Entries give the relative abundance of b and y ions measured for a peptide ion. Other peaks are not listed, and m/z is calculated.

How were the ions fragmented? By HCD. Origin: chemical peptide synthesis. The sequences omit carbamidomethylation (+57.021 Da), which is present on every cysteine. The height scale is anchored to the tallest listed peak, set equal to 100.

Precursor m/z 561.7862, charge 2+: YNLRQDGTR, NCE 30
333.188|100 <y3>
790.384|79 <b6>
175.119|35 <y1>
278.114|24 <b2>
948.453|12 <b8>
576.274|10 <y5>
847.406|10 <b7>
547.299|8 <b4>
480.254|3 <y8++>
391.198|2 <b3>

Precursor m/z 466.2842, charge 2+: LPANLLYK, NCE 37
396.224|100 <b4>
310.176|96 <y2>
721.424|64 <y6>
147.113|62 <y1>
409.742|60 <y7++>
423.260|35 <y3>
509.308|32 <b5>
650.387|30 <y5>
536.344|19 <y4>
818.477|18 <y7>
211.144|14 <b2>
282.181|3 <b3>

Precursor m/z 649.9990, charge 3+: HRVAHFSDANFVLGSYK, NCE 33
475.733|100 <b8++>
601.332|93 <b5>
568.273|84 <b10++>
641.807|76 <b11++>
301.169|71 <b5++>
567.314|53 <y5>
454.230|48 <y4>
374.704|36 <b6++>
511.252|34 <b9++>
147.113|31 <y1>
1200.589|29 <y11>
418.220|28 <b7++>
464.273|27 <b4>
666.382|26 <y6>
310.176|26 <y2>
927.493|24 <y8>
813.451|24 <y7>
691.342|24 <b12++>
998.531|20 <y9>
748.400|16 <b6>
1113.557|16 <y10>
397.208|15 <y3>
294.167|12 <b2>
950.459|11 <b8>
747.884|7 <b13++>
1347.658|6 <y12>
776.394|6 <b14++>
1135.539|6 <b10>
393.236|6 <b3>
1021.496|6 <b9>
819.910|3 <b15++>
674.333|2 <y12++>
232.640|2 <b4++>

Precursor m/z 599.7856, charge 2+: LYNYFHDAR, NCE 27
922.417|100 <y7>
645.310|62 <y5>
246.156|58 <y2>
543.244|55 <y8++>
461.712|54 <y7++>
808.374|48 <y6>
498.242|37 <y4>
277.155|28 <b2>
391.198|28 <b3>
953.415|23 <b7>
1085.480|15 <y8>
361.183|14 <y3>
404.690|7 <y6++>
554.261|7 <b4>
175.119|6 <y1>
838.388|5 <b6>
701.329|2 <b5>
323.159|2 <y5++>
1024.452|1 <b8>

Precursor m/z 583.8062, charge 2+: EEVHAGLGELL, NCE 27
922.427|100 <b9>
1035.510|30 <b10>
245.186|29 <y2>
132.102|23 <y1>
461.717|11 <b9++>
736.362|10 <b7>
793.384|7 <b8>
566.257|6 <b5>
518.259|5 <b10++>
495.220|3 <b4>
623.278|3 <b6>
259.092|2 <b2>
908.520|2 <y9>
809.452|1 <y8>
431.250|1 <y4>
374.229|1 <y3>
397.196|1 <b8++>
672.393|1 <y7>
601.356|1 <y6>
544.334|1 <y5>
358.161|1 <b3>

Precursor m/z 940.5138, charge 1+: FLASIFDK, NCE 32
409.208|100 <y3>
609.324|45 <y5>
680.361|44 <y6>
419.229|43 <b4>
522.292|29 <y4>
261.160|28 <b2>
332.197|21 <b3>
532.313|18 <b5>
794.408|16 <b7>
262.140|15 <y2>
147.113|8 <y1>
679.381|6 <b6>
793.445|6 <y7>

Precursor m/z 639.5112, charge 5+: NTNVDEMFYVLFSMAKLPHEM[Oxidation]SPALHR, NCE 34
860.935|100 <y15++>
623.315|83 <y16+++>
934.469|78 <y16++>
661.010|77 <y17+++>
991.011|63 <y17++>
216.098|63 <b2>
595.790|60 <y10++>
751.898|57 <y13++>
1190.573|52 <y10>
817.419|48 <y14++>
716.380|40 <y12++>
175.119|39 <y1>
673.279|37 <b6>
694.033|37 <y18+++>
652.332|31 <y11++>
574.292|31 <y15+++>
748.387|30 <y19+++>
429.209|29 <b4>
593.352|25 <y5>
680.384|24 <y6>
827.419|18 <y7>
804.319|17 <b7>
956.462|15 <y8>
544.236|15 <b5>
1040.545|15 <y18++>
797.410|14 <y20+++>
330.141|13 <b3>
951.388|12 <b8>
547.264|10 <y9++>
312.178|9 <y2>
545.282|8 <y14+++>
478.735|7 <y8++>
501.601|7 <y13+++>
425.262|6 <y3>

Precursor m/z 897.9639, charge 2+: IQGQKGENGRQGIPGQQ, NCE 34
429.209|100 <y4>
1240.603|53 <y12>
1366.719|48 <b13>
242.150|27 <b2>
1553.778|24 <y15>
1368.698|21 <y13>
147.076|20 <y1>
1054.539|15 <y10>
940.496|14 <y9>
299.171|12 <b3>
1253.635|11 <b12>
1183.581|9 <y11>
777.393|7 <y15++>
332.156|6 <y3>
427.230|5 <b4>
824.929|5 <b16++>
1068.554|4 <b10>
683.863|4 <b13++>
275.135|4 <y2>
612.346|3 <b6>

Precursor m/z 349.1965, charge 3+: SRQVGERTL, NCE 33
575.315|100 <y5>
372.199|68 <b3>
244.140|60 <b2>
518.293|27 <y4>
389.251|20 <y3>
233.150|5 <y2>
407.220|4 <b7++>
471.267|4 <b4>
186.603|4 <b3++>
674.383|4 <y6>
528.289|3 <b5>
132.102|3 <y1>
479.775|2 <y8++>
657.331|1 <b6>